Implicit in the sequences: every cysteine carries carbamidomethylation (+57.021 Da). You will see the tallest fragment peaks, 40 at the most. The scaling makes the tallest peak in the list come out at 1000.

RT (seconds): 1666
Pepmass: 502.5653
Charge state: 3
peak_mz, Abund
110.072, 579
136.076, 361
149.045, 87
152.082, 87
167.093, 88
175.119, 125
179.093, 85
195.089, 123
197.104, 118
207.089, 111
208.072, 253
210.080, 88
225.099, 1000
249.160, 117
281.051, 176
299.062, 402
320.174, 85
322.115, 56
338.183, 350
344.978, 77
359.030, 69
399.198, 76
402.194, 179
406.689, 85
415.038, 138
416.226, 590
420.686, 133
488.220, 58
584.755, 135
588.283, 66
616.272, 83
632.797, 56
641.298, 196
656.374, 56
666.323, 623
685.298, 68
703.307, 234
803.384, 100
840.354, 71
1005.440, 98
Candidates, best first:
* SHLYSDHYSPSGR, confident
PTMs: none | Elemental formula: C65H92N20O22 | Monoisotopic mass: 1504.6695 Da | Explained intensity: 70% | Bonds covered: 8 of 12 | Organism: Homo sapiens | Residues the ladder does not order: S1-H2, Y8-S9, P10-G12
Matched peaks: 110.072 is immonium H, 136.076 is immonium Y, 175.119 is y(1), 197.104 is a(2), 207.089 is b(2)-H2O, 225.099 is b(2), 320.174 is b(3)-H2O, 338.183 is b(3), 399.198 is y(4)-NH3, 402.194 is y(7)^2, 416.226 is y(4), 420.686 is b(7)^2, 584.755 is y(10)^2, 588.283 is b(5), 641.298 is y(11)^2, 666.323 is y(6), 685.298 is b(6)-H2O, 703.307 is b(6), 803.384 is y(7), 1005.440 is y(9)

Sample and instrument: The sample is from Homo sapiens. Fragmentation | HCD.